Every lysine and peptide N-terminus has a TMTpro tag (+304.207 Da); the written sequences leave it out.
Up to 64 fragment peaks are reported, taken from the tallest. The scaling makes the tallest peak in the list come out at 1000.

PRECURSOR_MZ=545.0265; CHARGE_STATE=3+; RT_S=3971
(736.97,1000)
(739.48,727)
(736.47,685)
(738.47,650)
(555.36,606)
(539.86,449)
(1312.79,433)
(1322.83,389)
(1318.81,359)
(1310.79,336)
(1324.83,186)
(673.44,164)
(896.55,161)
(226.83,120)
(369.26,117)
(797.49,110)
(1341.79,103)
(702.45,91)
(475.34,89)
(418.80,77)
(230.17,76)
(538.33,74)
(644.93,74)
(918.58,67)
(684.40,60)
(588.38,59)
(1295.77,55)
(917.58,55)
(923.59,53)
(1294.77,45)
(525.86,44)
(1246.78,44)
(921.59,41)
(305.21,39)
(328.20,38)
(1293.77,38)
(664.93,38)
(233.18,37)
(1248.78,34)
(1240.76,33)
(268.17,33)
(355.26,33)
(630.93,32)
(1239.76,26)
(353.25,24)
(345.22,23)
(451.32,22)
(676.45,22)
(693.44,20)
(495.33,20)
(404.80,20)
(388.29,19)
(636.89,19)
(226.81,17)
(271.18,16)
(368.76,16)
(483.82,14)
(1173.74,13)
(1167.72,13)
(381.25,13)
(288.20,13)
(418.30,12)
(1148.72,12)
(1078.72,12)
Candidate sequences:
1) KVLEPLGIR (tentative)
2) KVLEPLGLR (speculative)
The sequence fits with Ile and with Leu.
Observed mass: 1632.058 Da
Peaks accounted for (first sequence):
  268.17 PLG internal
  271.18 y2-NH3
  288.20 y2
  305.21 intact tag
  328.20 y3-NH3
  345.22 y3
  369.26 b1^2+
  381.25 PLGI internal
  418.80 b2^2+
  475.34 b3^2+
  538.33 y5-NH3
  539.86 b4^2+
  555.36 y5
  588.38 b5^2+
  644.93 b6^2+
  673.44 b7^2+
  684.40 y6
  797.49 y7
  896.55 y8
  1078.72 b4

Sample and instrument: The sample was sourced from Bdellovibrio bacteriovorus HD100. Conditions of this sample: strain: HD100 and K-12 MG1655; material: cell pellet; genotype: wild type; medium: Ca/HEPES buffer. Protein digestion was performed with trypsin. Mass spectrometer: Orbitrap Fusion Lumos.